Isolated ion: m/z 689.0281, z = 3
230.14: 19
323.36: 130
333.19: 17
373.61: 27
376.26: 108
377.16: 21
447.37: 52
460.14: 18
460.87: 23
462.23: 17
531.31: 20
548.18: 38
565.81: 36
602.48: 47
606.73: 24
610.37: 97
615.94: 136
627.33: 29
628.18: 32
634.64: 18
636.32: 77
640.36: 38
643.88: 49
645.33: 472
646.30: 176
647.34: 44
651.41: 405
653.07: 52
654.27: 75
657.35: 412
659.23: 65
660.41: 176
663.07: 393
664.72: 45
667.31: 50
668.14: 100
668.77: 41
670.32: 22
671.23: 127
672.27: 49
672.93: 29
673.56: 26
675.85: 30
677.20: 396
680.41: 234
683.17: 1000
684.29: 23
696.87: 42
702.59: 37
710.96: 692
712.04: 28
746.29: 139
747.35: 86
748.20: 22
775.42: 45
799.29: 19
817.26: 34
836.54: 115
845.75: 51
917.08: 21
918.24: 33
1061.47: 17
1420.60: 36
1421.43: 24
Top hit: (tmt)-SAEEEPSTSTATPTAK(tmt) (secure)
Formula: C81[13C]8H147N19[15N]2O34
Calculated monoisotopic mass: 2064.0628 Da
Precursor mass error: -0.2 ppm
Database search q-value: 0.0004
Taxon: Mus musculus
Neutral mass: 2064.062 Da
Identified fragments: 323.36 -> y4++, 376.26 -> y1, 377.16 -> y1 13C, 447.37 -> y2, 548.18 -> y3, 615.94 -> b10-H2O++, 627.33 -> y4-H2O, 645.33 -> y4, 651.41 -> b11-H2O++, 660.41 -> b11++, 683.17 -> parent-H2O+++, 746.29 -> y5, 747.35 -> y5 13C, 775.42 -> b5, 836.54 -> b15-H2O++, 1420.60 -> b12, 1421.43 -> b12 13C

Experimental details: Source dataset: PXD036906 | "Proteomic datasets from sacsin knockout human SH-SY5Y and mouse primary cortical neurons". The sample analysed here came from Mus musculus. Protease used: trypsin. Fragmented by CID. Fragment masses are of low resolution, good to about 0.5 m/z.